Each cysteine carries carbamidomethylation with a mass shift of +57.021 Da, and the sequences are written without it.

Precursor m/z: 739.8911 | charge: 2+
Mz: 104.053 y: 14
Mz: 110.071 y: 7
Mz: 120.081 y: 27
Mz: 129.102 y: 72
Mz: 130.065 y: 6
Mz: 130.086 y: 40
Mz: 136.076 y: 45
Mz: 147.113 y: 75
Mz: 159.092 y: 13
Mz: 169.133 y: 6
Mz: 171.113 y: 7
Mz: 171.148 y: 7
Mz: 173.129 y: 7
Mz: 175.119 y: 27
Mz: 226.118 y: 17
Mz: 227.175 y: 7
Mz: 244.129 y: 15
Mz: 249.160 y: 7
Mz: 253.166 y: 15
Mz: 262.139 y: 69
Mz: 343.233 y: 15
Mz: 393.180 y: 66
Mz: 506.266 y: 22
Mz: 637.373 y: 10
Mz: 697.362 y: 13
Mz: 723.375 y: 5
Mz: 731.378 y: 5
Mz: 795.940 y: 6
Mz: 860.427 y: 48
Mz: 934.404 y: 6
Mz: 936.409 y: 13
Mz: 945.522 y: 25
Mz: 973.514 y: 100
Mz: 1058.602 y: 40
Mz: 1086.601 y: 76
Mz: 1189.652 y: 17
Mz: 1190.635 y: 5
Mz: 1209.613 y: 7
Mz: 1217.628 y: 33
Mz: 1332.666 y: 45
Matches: {"IRYYTYLIMN[+0.9840]K": "confident"}
Modifications: deamidation on N10
Molecular formula: C70H107N15O18S
Order not shown by the fragments: I1-T5
Identified fragments: 104.05 is M immonium; 129.10 is y1-H2O; 130.09 is y1-NH3; 136.08 is Y immonium; 147.11 is y1; 227.18 is int(LI); 244.13 is y2-H2O; 253.17 is b2-NH3; 262.14 is y2; 393.18 is y3; 506.27 is y4; 697.36 is b5; 731.38 is prec-NH3++; 860.43 is b6; 945.52 is a7; 973.51 is b7; 1058.60 is a8; 1086.60 is b8; 1217.63 is b9; 1332.67 is b10

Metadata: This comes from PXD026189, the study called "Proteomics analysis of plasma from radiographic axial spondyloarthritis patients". Sample species: Homo sapiens. Sample details: material: depleted plasma; treatment: adalimumab; clinical group: axial spondyloarthritis, responder. enzyme=trypsin. Run on Q Exactive HF.